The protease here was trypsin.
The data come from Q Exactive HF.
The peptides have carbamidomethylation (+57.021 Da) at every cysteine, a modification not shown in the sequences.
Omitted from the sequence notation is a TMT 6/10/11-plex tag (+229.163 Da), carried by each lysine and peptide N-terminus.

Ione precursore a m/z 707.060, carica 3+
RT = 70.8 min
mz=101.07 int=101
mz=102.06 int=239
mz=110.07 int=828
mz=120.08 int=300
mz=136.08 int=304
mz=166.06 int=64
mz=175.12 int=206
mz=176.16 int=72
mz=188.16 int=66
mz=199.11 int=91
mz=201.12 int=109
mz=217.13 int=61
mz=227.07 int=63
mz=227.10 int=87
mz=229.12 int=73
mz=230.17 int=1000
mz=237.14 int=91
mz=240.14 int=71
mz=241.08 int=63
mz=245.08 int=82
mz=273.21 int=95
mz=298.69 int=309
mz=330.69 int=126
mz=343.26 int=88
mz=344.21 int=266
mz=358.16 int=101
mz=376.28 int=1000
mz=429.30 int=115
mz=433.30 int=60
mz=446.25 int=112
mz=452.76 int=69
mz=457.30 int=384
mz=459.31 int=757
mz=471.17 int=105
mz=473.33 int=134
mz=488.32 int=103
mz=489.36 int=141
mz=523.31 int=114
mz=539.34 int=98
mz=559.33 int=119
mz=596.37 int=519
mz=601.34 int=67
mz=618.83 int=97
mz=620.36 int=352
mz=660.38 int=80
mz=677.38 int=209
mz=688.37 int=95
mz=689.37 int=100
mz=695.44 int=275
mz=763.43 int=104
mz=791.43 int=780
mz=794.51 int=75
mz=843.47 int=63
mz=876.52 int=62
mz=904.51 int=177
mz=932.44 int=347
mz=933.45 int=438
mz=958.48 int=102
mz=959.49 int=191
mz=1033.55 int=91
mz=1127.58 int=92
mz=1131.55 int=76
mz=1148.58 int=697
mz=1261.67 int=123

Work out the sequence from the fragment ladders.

Precursor m/z 707.060, charge 3+, neutral mass 2118.158 Da.

For the b series, read from the N-terminus and start from a proton (1.007):
b1 344.21: +343.20 = N with the terminal +229.16
b2 457.30: +113.09 = L/I
b3 620.36: +163.06 = Y
b4 677.38: +57.02 = G
b5 791.43: +114.05 = N
b6 904.51: +113.08 = L/I
b7 1033.55: +129.04 = E
b8 1148.58: +115.03 = D
b9 1261.67: +113.09 = L/I
From the last b ion up to MH+ less water: 839.48 = residues left unassigned

The steps fix NLYGNLEDL{839.48}, where a mass stands for residues that they leave open. Read L as L or I.

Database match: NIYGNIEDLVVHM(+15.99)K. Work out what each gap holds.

Gap 839.48 -> VVHM(+15.99)K(+229.16) (839.489)
The peptide's calculated mass is 2118.155 Da.

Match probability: 0.99
Assigned peaks:
  230.17 cleaved tag
  376.28 y1
  110.07 Imm-H
  791.43 b5
  459.31 y2-CH4SO
  1148.58 b8
  596.37 y3-CH4SO
  457.30 b2
  620.36 b3
  298.69 y3-CH4SO++
  136.08 Imm-Y
  695.44 y4-CH4SO
  344.21 b1
  102.06 Imm-E
  677.38 b4
  904.51 b6
  330.69 y3++
  1261.67 b9
  429.30 a2
  523.31 y2
  201.12 DL-CO internal
  763.43 a5
  358.16 IED internal
  1033.55 b7
  237.14 VH internal
  245.08 ED internal
  1131.55 b8-NH3
  794.51 y5-CH4SO
  229.12 DL internal
  227.07 ED-H2O internal
  876.52 a6